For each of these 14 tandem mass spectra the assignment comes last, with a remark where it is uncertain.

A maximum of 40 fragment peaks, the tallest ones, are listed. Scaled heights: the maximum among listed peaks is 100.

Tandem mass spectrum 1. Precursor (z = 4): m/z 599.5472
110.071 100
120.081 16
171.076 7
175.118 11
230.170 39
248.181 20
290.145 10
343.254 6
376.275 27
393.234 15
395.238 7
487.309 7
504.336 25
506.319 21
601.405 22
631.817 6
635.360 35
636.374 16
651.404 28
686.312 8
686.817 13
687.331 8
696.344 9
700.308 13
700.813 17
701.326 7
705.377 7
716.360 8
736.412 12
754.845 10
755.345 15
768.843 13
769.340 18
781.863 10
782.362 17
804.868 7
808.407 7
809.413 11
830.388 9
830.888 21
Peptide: [TMT6plex]-YLETPGDENEHAHFQK[TMT6plex] with a sodium ion in place of a proton (+21.982 Da) (unlocalised)
Chance of being right: 90%
Annotated peaks:
110.071 100 immonium H
120.081 16 immonium F
171.076 7 n/a
175.118 11 n/a
230.170 39 tag ion
248.181 20 n/a
290.145 10 n/a
343.254 6 n/a
376.275 27 y1+
393.234 15 b1+
395.238 7 n/a
487.309 7 y2-NH3+
504.336 25 y2+
506.319 21 b2+
601.405 22 n/a
631.817 6 n/a
635.360 35 b3+
636.374 16 n/a
651.404 28 y3+
686.312 8 n/a
686.817 13 n/a
687.331 8 y9-NH3++
696.344 9 n/a
700.308 13 n/a
700.813 17 n/a
701.326 7 n/a
705.377 7 n/a
716.360 8 n/a
736.412 12 b4+
754.845 10 n/a
755.345 15 n/a
768.843 13 b11++
769.340 18 b11++ M+1
781.863 10 y11++
782.362 17 y11++ M+1
804.868 7 n/a
808.407 7 n/a
809.413 11 n/a
830.388 9 y12++
830.888 21 n/a

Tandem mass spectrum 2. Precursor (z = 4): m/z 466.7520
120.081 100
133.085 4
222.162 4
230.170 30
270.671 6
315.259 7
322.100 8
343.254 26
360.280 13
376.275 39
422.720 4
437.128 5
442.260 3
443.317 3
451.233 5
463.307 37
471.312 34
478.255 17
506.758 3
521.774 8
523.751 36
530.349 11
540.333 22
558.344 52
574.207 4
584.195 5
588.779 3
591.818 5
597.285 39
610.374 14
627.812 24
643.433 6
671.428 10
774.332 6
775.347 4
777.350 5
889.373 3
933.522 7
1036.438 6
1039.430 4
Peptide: none found

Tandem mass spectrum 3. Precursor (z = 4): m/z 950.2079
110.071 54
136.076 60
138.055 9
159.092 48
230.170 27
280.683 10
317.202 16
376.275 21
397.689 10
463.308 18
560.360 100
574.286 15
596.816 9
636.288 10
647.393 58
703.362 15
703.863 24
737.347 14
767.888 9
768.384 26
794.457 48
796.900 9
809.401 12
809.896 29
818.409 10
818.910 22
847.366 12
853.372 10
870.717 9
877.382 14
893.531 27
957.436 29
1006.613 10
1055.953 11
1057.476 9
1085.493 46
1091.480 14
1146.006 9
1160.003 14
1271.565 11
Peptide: [TMT6plex]-SPC[Carbamidomethyl]YGYQWVSEEHEEAHHTAYLVFSPSK[TMT6plex] selected as M+1
Chance of being right: 99%
Annotated peaks:
110.071 54 immonium H
136.076 60 immonium Y
138.055 9 n/a
159.092 48 immonium W
230.170 27 tag ion
280.683 10 y3++
317.202 16 b1+
376.275 21 y1+
397.689 10 n/a
463.308 18 y2+
560.360 100 y3+
574.286 15 b3+
596.816 9 n/a
636.288 10 n/a
647.393 58 y4+
703.362 15 n/a
703.863 24 n/a
737.347 14 b4+
767.888 9 n/a
768.384 26 n/a
794.457 48 y5+
796.900 9 n/a
809.401 12 n/a
809.896 29 n/a
818.409 10 n/a
818.910 22 n/a
847.366 12 n/a
853.372 10 n/a
870.717 9 n/a
877.382 14 n/a
893.531 27 y6+
957.436 29 b6+
1006.613 10 y7+
1055.953 11 b15++
1057.476 9 n/a
1085.493 46 b7+
1091.480 14 b16++
1146.006 9 n/a
1160.003 14 b17++
1271.565 11 b8+

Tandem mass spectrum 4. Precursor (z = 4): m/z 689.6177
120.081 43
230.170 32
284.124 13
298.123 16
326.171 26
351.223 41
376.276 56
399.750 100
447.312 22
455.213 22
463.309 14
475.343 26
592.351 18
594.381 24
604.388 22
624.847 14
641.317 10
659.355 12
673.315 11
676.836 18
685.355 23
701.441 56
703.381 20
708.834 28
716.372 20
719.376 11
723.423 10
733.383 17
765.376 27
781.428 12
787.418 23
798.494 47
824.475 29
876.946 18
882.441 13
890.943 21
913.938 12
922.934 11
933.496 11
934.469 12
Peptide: [TMT6plex]-GTEAAGAM[Oxidation]FLEAIPMSIPPEVK[TMT6plex] plus a sodium ion in place of a proton (+21.982 Da), site not determined
Chance of being right: 40%
Annotated peaks:
120.081 43 immonium F
230.170 32 tag ion
284.124 13 n/a
298.123 16 n/a
326.171 26 PEV internal
351.223 41 y4++
376.276 56 y1+
399.750 100 y5++
447.312 22 n/a
455.213 22 n/a
463.309 14 n/a
475.343 26 y2+
592.351 18 n/a
594.381 24 n/a
604.388 22 y3+
624.847 14 n/a
641.317 10 n/a
659.355 12 b5+
673.315 11 n/a
676.836 18 n/a
685.355 23 prec-NH3++++
701.441 56 y4+
703.381 20 n/a
708.834 28 n/a
716.372 20 b6+
719.376 11 n/a
723.423 10 n/a
733.383 17 n/a
765.376 27 n/a
781.428 12 y12++
787.418 23 b7+
798.494 47 y5+
824.475 29 n/a
876.946 18 n/a
882.441 13 n/a
890.943 21 n/a
913.938 12 n/a
922.934 11 n/a
933.496 11 n/a
934.469 12 n/a

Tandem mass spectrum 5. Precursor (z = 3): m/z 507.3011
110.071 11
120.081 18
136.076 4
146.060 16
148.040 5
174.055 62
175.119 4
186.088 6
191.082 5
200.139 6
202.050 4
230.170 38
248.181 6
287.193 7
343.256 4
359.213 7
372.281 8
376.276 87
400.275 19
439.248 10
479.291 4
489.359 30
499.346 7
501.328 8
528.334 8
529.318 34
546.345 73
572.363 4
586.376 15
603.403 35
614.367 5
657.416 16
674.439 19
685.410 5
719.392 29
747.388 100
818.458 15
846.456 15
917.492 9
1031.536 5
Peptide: [TMT6plex]-GLEW[Dioxidation]VANIK[TMT6plex]
Chance of being right: 90%
Annotated peaks:
110.071 11 n/a
120.081 18 n/a
136.076 4 n/a
146.060 16 n/a
148.040 5 n/a
174.055 62 n/a
175.119 4 n/a
186.088 6 AN internal
191.082 5 n/a
200.139 6 n/a
202.050 4 n/a
230.170 38 tag ion
248.181 6 n/a
287.193 7 b1+
343.256 4 n/a
359.213 7 n/a
372.281 8 a2+
376.276 87 y1+
400.275 19 b2+
439.248 10 n/a
479.291 4 n/a
489.359 30 y2+
499.346 7 n/a
501.328 8 a3+
528.334 8 n/a
529.318 34 b3+
546.345 73 n/a
572.363 4 n/a
586.376 15 y3-NH3+
603.403 35 y3+
614.367 5 n/a
657.416 16 y4-NH3+
674.439 19 y4+
685.410 5 n/a
719.392 29 a4+
747.388 100 b4+
818.458 15 a5+
846.456 15 b5+
917.492 9 b6+
1031.536 5 b7+

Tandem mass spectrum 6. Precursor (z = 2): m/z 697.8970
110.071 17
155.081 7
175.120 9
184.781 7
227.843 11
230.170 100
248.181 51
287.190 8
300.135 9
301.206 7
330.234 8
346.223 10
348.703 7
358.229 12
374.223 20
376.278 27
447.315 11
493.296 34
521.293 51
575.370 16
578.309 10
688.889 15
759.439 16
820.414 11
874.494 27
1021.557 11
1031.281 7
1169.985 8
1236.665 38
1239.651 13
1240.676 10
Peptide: [TMT6plex]-GSFPW[Oxidation]QAK[TMT6plex]
Chance of being right: 45%
Competing matches: [TMT6plex]-GSFP[Oxidation]WQAK[TMT6plex], probability 30%
Annotated peaks (best match):
110.071 17 n/a
155.081 7 n/a
175.120 9 n/a
184.781 7 n/a
227.843 11 n/a
230.170 100 tag ion
248.181 51 n/a
287.190 8 b1+
300.135 9 PW[Oxidation] internal
301.206 7 n/a
330.234 8 n/a
346.223 10 a2+
348.703 7 n/a
358.229 12 n/a
374.223 20 b2+
376.278 27 y1+
447.315 11 y2+
493.296 34 a3+
521.293 51 b3+
575.370 16 y3+
578.309 10 n/a
688.889 15 prec-H2O++
759.439 16 n/a
820.414 11 b5+
874.494 27 y5+
1021.557 11 y6+
1031.281 7 n/a
1169.985 8 n/a
1236.665 38 n/a
1239.651 13 n/a
1240.676 10 n/a

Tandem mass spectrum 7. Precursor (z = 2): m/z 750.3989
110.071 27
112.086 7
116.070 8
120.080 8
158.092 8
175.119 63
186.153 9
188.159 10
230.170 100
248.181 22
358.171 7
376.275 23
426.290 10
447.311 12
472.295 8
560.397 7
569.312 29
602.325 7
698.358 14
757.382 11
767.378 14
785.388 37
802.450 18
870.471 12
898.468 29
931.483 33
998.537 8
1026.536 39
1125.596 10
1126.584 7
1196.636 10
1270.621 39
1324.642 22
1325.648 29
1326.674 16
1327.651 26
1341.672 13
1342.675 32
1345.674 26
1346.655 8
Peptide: [TMT6plex]-ELD[Dehydrated]ESLQVAER
Chance of being right: 85%
Annotated peaks:
110.071 27 n/a
112.086 7 immonium R-NH3
116.070 8 n/a
120.080 8 n/a
158.092 8 y1-NH3+
175.119 63 y1+
186.153 9 n/a
188.159 10 n/a
230.170 100 tag ion
248.181 22 n/a
358.171 7 y3-NH3+
376.275 23 n/a
426.290 10 n/a
447.311 12 n/a
472.295 8 b2+
560.397 7 n/a
569.312 29 b3+
602.325 7 y5+
698.358 14 b4+
757.382 11 n/a
767.378 14 b5-H2O+
785.388 37 b5+
802.450 18 y7+
870.471 12 a6+
898.468 29 b6+
931.483 33 y8+
998.537 8 a7+
1026.536 39 b7+
1125.596 10 b8+
1126.584 7 n/a
1196.636 10 b9+
1270.621 39 n/a
1324.642 22 n/a
1325.648 29 n/a
1326.674 16 n/a
1327.651 26 n/a
1341.672 13 n/a
1342.675 32 n/a
1345.674 26 n/a
1346.655 8 n/a

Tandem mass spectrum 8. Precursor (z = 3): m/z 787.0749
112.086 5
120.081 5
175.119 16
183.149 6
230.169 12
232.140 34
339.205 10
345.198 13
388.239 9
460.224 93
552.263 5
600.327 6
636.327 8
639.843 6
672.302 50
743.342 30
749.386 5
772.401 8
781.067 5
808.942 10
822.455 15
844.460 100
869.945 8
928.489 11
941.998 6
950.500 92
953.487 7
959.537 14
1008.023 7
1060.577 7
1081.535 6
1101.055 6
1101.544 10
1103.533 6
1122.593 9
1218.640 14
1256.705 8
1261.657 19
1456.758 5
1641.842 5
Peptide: none found

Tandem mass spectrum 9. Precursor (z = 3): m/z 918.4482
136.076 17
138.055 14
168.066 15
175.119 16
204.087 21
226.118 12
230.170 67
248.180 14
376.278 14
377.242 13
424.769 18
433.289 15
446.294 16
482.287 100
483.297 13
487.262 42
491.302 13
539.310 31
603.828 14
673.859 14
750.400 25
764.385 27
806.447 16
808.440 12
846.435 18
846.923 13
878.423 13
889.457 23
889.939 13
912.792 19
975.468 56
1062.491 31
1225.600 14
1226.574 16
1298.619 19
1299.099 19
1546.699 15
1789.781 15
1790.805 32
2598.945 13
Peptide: [TMT6plex]-FNK[TMT6plex]N[Deamidated]NEGTYYSPNYNPQSR selected as M+1
Chance of being right: 90%
Annotated peaks:
136.076 17 immonium Y
138.055 14 n/a
168.066 15 n/a
175.119 16 y1+
204.087 21 n/a
226.118 12 PQ internal
230.170 67 tag ion
248.180 14 n/a
376.278 14 n/a
377.242 13 b1+
424.769 18 b3++
433.289 15 n/a
446.294 16 n/a
482.287 100 b4++
483.297 13 n/a
487.262 42 y4+
491.302 13 n/a
539.310 31 b5++
603.828 14 b6++
673.859 14 b8-H2O++
750.400 25 n/a
764.385 27 b9++
806.447 16 n/a
808.440 12 n/a
846.435 18 n/a
846.923 13 n/a
878.423 13 y7+
889.457 23 b11++
889.939 13 n/a
912.792 19 n/a
975.468 56 y8+
1062.491 31 y9+
1225.600 14 n/a
1226.574 16 n/a
1298.619 19 n/a
1299.099 19 n/a
1546.699 15 y13+
1789.781 15 y15+
1790.805 32 n/a
2598.945 13 n/a

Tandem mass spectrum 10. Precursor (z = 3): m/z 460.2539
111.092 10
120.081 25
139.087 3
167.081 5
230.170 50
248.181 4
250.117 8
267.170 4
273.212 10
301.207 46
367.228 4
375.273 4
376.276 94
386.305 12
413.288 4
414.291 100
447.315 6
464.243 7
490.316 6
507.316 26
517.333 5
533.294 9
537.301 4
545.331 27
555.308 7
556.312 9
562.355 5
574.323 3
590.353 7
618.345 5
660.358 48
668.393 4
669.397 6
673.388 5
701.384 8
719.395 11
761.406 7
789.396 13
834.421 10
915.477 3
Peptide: [TMT6plex]-ALMDET[Dehydrated]MK[TMT6plex]
Chance of being right: 90%
Annotated peaks:
111.092 10 n/a
120.081 25 n/a
139.087 3 n/a
167.081 5 n/a
230.170 50 tag ion
248.181 4 n/a
250.117 8 n/a
267.170 4 n/a
273.212 10 a1+
301.207 46 b1+
367.228 4 n/a
375.273 4 n/a
376.276 94 y1+
386.305 12 n/a
413.288 4 n/a
414.291 100 b2+
447.315 6 n/a
464.243 7 n/a
490.316 6 n/a
507.316 26 y2+
517.333 5 a3+
533.294 9 n/a
537.301 4 n/a
545.331 27 b3+
555.308 7 n/a
556.312 9 n/a
562.355 5 n/a
574.323 3 n/a
590.353 7 y3+
618.345 5 n/a
660.358 48 b4+
668.393 4 n/a
669.397 6 n/a
673.388 5 n/a
701.384 8 y4-H2O+
719.395 11 y4+
761.406 7 a5+
789.396 13 b5+
834.421 10 y5+
915.477 3 n/a

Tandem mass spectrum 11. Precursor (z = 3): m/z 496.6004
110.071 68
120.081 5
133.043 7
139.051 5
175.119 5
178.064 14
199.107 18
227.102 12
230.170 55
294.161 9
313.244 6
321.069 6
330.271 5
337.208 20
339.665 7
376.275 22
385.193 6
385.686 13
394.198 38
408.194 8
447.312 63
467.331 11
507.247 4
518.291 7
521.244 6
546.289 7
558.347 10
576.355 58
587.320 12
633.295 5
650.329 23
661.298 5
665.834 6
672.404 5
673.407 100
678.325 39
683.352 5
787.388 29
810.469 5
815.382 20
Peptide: C[Carbamidomethyl]C[Carbamidomethyl]K[TMT6plex]HPEAK[TMT6plex]
Chance of being right: 99%
Annotated peaks:
110.071 68 immonium H
120.081 5 n/a
133.043 7 a1+
139.051 5 n/a
175.119 5 n/a
178.064 14 n/a
199.107 18 PE-CO internal
227.102 12 PE internal
230.170 55 tag ion
294.161 9 n/a
313.244 6 n/a
321.069 6 b2+
330.271 5 n/a
337.208 20 y4++
339.665 7 b3++
376.275 22 y1+
385.193 6 n/a
385.686 13 n/a
394.198 38 n/a
408.194 8 b4++
447.312 63 y2+
467.331 11 n/a
507.247 4 n/a
518.291 7 C[Carbamidomethyl]K[TMT6plex] internal
521.244 6 b6++
546.289 7 n/a
558.347 10 y3-H2O+
576.355 58 y3+
587.320 12 n/a
633.295 5 n/a
650.329 23 a3+
661.298 5 b3-NH3+
665.834 6 n/a
672.404 5 n/a
673.407 100 y4+
678.325 39 b3+
683.352 5 n/a
787.388 29 a4+
810.469 5 y5+
815.382 20 b4+

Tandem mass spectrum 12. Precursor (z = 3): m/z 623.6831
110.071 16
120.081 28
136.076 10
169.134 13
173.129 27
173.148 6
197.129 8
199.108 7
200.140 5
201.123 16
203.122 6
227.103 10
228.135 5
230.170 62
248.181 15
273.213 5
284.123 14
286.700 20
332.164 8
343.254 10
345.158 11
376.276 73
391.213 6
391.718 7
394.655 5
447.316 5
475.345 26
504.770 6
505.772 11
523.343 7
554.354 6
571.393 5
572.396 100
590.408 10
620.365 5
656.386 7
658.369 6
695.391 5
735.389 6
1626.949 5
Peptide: TVMVNIENPEGIPVK[TMT6plex]
Chance of being right: 90%
Annotated peaks:
110.071 16 n/a
120.081 28 n/a
136.076 10 n/a
169.134 13 PV-CO internal
173.129 27 a2+
173.148 6 n/a
197.129 8 PV internal
199.108 7 PE-CO internal
200.140 5 NI-CO internal
201.123 16 b2+
203.122 6 n/a
227.103 10 PE internal
228.135 5 NI internal
230.170 62 tag ion
248.181 15 n/a
273.213 5 n/a
284.123 14 PEG internal
286.700 20 y3++
332.164 8 b3+
343.254 10 n/a
345.158 11 MVN internal
376.276 73 y1+
391.213 6 n/a
391.718 7 n/a
394.655 5 n/a
447.316 5 n/a
475.345 26 y2+
504.770 6 n/a
505.772 11 n/a
523.343 7 n/a
554.354 6 n/a
571.393 5 n/a
572.396 100 y3+
590.408 10 n/a
620.365 5 n/a
656.386 7 n/a
658.369 6 n/a
695.391 5 n/a
735.389 6 n/a
1626.949 5 n/a

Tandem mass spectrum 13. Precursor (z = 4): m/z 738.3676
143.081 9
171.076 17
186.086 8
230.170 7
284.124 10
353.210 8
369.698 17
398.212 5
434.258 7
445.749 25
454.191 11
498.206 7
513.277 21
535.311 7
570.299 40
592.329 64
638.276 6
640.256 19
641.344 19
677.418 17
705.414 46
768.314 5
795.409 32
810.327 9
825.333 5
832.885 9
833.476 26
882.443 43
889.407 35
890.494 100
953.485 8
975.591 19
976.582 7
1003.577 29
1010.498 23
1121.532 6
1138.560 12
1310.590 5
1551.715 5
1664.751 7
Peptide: [TMT6plex]-GFTGLQGLP[Oxidation]GP[Oxidation]P[Oxidation]GPSGDQGASGPAGPSGPR
Chance of being right: 70%
Annotated peaks:
143.081 9 P[Oxidation]G-CO internal
171.076 17 P[Oxidation]G internal
186.086 8 QG internal
230.170 7 tag ion
284.124 10 P[Oxidation]GP[Oxidation] internal
353.210 8 n/a
369.698 17 y8++
398.212 5 y9++
434.258 7 b2+
445.749 25 n/a
454.191 11 P[Oxidation]GP[Oxidation]P[Oxidation]G internal
498.206 7 n/a
513.277 21 y5+
535.311 7 b3+
570.299 40 y6+
592.329 64 b4+
638.276 6 n/a
640.256 19 n/a
641.344 19 y7+
677.418 17 a5+
705.414 46 b5+
768.314 5 n/a
795.409 32 y9+
810.327 9 n/a
825.333 5 n/a
832.885 9 y19++
833.476 26 b6+
882.443 43 y10+
889.407 35 y20++
890.494 100 b7+
953.485 8 y11+
975.591 19 n/a
976.582 7 n/a
1003.577 29 b8+
1010.498 23 y12+
1121.532 6 y13-NH3+
1138.560 12 y13+
1310.590 5 n/a
1551.715 5 y18+
1664.751 7 y19+

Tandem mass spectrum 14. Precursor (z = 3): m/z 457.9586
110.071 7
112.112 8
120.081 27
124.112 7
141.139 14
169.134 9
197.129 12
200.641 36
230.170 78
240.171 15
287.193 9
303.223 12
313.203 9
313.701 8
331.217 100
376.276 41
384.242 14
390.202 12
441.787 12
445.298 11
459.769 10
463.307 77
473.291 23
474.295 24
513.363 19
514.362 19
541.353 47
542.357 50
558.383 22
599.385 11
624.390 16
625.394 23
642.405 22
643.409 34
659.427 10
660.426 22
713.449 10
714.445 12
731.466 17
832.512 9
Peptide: [TMT6plex]-TPLTAT[Dehydrated]LSK[TMT6plex]
Chance of being right: 60%
Competing matches: [TMT6plex]-TPLTATLS[Dehydrated]K[TMT6plex], probability 10%
Annotated peaks (best match):
110.071 7 n/a
112.112 8 n/a
120.081 27 n/a
124.112 7 n/a
141.139 14 n/a
169.134 9 T[Dehydrated]L-CO internal
197.129 12 T[Dehydrated]L internal
200.641 36 n/a
230.170 78 tag ion
240.171 15 n/a
287.193 9 n/a
303.223 12 a1+
313.203 9 n/a
313.701 8 n/a
331.217 100 b1+
376.276 41 y1+
384.242 14 n/a
390.202 12 n/a
441.787 12 n/a
445.298 11 y2-H2O+
459.769 10 n/a
463.307 77 y2+
473.291 23 n/a
474.295 24 n/a
513.363 19 a3+
514.362 19 n/a
541.353 47 b3+
542.357 50 n/a
558.383 22 y3-H2O+
599.385 11 n/a
624.390 16 b4-H2O+
625.394 23 n/a
642.405 22 b4+
643.409 34 n/a
659.427 10 y4+
660.426 22 n/a
713.449 10 n/a
714.445 12 n/a
731.466 17 n/a
832.512 9 n/a

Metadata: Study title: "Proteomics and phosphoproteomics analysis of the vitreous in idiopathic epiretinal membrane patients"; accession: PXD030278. The analysed material came from Homo sapiens. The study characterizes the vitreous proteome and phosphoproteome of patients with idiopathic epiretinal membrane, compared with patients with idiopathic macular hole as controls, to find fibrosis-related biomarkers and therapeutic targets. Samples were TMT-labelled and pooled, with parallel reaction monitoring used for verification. Sample details: material: vitreous humor. Digestion: trypsin. The instrument in this experiment was Orbitrap Exploris 480; ions were fragmented by HCD.